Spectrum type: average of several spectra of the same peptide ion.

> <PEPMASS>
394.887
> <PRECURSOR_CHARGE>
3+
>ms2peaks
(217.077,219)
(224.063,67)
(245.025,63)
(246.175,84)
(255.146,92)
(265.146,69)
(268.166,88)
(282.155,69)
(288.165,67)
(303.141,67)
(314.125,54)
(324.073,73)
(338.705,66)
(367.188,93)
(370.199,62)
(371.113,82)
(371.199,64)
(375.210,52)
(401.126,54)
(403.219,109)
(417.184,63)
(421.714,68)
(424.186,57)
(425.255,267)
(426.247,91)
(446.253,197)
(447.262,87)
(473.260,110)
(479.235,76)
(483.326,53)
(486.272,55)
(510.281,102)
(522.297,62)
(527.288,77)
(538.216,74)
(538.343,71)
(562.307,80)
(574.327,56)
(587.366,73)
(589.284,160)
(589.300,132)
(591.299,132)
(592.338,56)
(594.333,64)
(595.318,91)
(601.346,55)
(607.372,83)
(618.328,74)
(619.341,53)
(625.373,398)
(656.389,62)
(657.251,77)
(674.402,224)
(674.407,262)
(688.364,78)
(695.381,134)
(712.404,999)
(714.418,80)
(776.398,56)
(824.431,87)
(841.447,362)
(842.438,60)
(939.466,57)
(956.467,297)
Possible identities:
1) IIDESSLHLR (prob. 0.99)
Modified residues: none
Matched intensity: 35%
Cleavages seen: 6 of 9
Peak assignments: [(712.40, "y6"), (625.37, "y5"), (841.45, "y7"), (956.47, "y8"), (425.26, "y3"), (695.38, "y6-NH3"), (538.34, "y4"), (842.44, "y7 M+1")]

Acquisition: Sample: Zea mays. Tandem mass spectra were obtained by CID.